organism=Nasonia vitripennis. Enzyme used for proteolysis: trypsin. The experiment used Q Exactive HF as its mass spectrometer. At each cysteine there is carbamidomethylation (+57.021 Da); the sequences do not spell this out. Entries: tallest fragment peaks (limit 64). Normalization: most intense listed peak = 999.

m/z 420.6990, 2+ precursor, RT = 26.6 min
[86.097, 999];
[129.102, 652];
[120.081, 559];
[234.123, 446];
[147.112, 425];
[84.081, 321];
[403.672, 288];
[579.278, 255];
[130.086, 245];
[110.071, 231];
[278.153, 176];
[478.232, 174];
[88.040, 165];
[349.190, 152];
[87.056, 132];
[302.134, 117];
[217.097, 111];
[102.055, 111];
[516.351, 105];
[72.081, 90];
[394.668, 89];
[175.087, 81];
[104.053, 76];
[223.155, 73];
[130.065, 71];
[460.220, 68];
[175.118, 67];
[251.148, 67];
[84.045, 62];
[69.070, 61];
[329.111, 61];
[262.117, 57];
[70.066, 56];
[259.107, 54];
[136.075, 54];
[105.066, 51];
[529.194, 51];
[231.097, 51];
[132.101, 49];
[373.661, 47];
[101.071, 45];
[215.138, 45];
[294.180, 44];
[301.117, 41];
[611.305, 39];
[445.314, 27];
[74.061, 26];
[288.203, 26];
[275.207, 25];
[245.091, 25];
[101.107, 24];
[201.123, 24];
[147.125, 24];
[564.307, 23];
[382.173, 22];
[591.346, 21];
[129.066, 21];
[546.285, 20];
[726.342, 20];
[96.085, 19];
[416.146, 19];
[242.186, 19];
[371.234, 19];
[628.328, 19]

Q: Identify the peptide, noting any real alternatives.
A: NFTEAMK, probability 0.99

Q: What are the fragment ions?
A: 74.061 imm(T), 84.045 imm(E-H2O), 84.081 imm(K-NH3), 87.056 a1, 101.107 imm(K), 102.055 imm(E), 104.053 imm(M), 120.081 imm(F), 129.102 y1-H2O, 130.086 y1-NH3, 147.112 y1, 234.123 a2, 245.091 b2-NH3, 262.117 b2, 278.153 y2, 302.134 int TEA, 349.190 y3, 460.220 y4-H2O, 478.232 y4, 579.278 y5, 726.342 y6

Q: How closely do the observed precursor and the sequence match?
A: The deviation from the calculated m/z of 420.6996 is -1.5 ppm.

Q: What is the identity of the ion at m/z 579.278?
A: The peak at m/z 579.278 is y5: the last 5 residues (TEAMK), charge 1+.

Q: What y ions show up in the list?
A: y1, y2, y3, y4, y5 and y6.